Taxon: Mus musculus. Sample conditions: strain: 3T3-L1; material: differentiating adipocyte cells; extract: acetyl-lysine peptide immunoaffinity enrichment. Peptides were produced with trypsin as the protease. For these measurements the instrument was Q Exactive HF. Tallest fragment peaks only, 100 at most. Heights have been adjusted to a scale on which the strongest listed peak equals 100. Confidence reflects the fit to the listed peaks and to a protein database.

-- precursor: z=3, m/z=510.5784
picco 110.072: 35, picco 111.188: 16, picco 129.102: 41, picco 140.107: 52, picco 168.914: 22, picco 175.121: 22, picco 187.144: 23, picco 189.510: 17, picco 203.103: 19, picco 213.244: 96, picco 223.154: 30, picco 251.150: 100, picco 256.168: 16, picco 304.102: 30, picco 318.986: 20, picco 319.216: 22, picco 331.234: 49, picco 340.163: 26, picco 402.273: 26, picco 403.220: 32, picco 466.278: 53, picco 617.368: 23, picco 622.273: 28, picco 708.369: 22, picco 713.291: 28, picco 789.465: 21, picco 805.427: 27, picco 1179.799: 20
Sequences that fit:
1. IHMGNC(+57.02)AENTAK(+56.03)K (40%)
Measured neutral mass: 1528.713 Da
Annotation: b2 (251.150); y2 (331.234); y1-H2O (129.102); imm(H) (110.072); a2 (223.154); b6 (713.291); y3 (402.273); y5 (617.368)